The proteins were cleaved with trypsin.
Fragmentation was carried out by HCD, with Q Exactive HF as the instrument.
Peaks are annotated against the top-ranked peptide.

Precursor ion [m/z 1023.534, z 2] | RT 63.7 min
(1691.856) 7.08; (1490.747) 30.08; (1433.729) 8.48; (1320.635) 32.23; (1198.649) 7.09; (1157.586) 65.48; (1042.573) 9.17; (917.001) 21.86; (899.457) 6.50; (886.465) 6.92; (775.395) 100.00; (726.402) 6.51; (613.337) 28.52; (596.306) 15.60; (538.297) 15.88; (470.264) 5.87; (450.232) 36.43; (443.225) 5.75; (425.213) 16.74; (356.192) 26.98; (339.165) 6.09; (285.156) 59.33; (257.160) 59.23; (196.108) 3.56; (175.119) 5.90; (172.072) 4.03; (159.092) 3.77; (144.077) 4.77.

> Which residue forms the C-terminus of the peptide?
Residue: arginine (R).

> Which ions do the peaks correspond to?
ion	m/z
y1 +R	175.119
y4 +STS	450.232
y7 +PLD	775.395
y11	1157.586
y12 +Y	1320.635
y13 +I	1433.729
y14 +G	1490.747
b1 +[Carbamidomethyl]-N	172.072
b2 +I	285.156
b3 +A	356.192
b4 +S	443.225
b6 +LG	613.337
b7 +I	726.402
b3-NH3	339.165
b4-H2O	425.213
b5-H2O	538.297
b6-NH3	596.306
a1	144.077
a2	257.160

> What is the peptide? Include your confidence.
[Carbamidomethyl]-NIASLGIYPAVDPLDSTSR
Conf.: probable

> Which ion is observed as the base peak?
Peak m/z 775.395 -> y7: the last 7 residues (PLDSTSR), charge 1+.

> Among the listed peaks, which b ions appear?
b1, b2, b3, b4, b6 and b7.

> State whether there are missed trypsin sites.
Missed sites: 0.